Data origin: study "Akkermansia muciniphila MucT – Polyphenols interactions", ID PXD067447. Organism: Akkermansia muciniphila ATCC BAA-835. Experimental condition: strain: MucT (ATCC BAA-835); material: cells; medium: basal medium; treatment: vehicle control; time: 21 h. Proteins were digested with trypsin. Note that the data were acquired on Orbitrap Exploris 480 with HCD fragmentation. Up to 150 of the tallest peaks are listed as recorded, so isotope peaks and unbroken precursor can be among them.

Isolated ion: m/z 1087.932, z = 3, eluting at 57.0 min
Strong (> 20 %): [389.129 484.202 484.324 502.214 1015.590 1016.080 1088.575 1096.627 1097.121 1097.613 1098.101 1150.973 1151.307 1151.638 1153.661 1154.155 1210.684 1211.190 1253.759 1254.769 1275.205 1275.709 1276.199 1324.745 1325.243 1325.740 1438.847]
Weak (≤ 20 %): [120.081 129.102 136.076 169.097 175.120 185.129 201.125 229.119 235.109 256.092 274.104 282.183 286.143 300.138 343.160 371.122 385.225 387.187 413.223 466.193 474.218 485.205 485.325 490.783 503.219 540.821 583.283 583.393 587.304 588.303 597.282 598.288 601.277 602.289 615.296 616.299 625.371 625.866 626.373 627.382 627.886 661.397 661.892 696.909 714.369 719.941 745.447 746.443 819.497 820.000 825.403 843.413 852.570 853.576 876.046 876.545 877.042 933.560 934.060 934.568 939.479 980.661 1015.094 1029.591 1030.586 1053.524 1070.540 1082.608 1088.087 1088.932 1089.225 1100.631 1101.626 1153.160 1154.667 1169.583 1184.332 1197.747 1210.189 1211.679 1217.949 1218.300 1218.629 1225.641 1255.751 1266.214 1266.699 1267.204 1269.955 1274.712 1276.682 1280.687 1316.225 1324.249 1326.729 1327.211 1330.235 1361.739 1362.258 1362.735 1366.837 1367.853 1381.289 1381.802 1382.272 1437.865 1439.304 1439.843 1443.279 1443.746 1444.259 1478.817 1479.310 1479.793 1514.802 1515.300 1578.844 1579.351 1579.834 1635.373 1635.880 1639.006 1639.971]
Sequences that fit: {"IDGTDIVENLYYDISIAIGTDKGLVVPVLR": "90%"}
Elemental formula: C148H241N35O47; Calculated mass: 3260.7544 Da; Intensity explained: 42%; Bonds covered: 21 of 29; Protein match: Dihydrolipoyllysine-residue succinyltransferase (Amuc_1692, B2UM66); Position in protein: 217-246; Organism: Akkermansia muciniphila; Order not shown by the fragments: I1-D2, S15-I16, G19-D21, G23-V25, P27-L29
What each peak is: Y immonium (136.076), y1 (175.120), a2 (201.125), b2 (229.119), int DGT-H2O (256.092), int DGT (274.104), b3 (286.143), int VEN (343.160), b4 (387.187), int DGTD (389.129), a5 (474.218), b5-H2O (484.202), y4 (484.324), b5-H2O iso1 (485.205), y4 iso1 (485.325), b5 (502.214), b5 iso1 (503.219), y5 (583.393), a6 (587.304), a6 iso1 (588.303), b6-H2O (597.282), b6-H2O iso1 (598.288), b6 (615.296), b6 iso1 (616.299), b7 (714.369), y16++ (819.497), b8-H2O (825.403), b8 (843.413), y8 (852.570), y8 iso1 (853.576), y17++ (876.046), y17++ iso1 (876.545), y17++ iso2 (877.042), y18++ (933.560), y18++ iso1 (934.060), y18++ iso2 (934.568), y9 (980.661), y19++ (1015.094), y19++ iso1 (1015.590), b10-NH3 (1053.524), b10 (1070.540), y20++ (1096.627), y20++ iso1 (1097.121), y21++ (1153.160), y21++ iso1 (1153.661), y21++ iso2 (1154.155), y22++ (1210.189), y22++ iso1 (1210.684), y22++ iso2 (1211.190), y12 (1253.759), y12 iso1 (1254.769), y23-NH3++ (1266.214), y23++ (1274.712), y24++ (1324.249), y13 (1366.837), y14 (1437.865)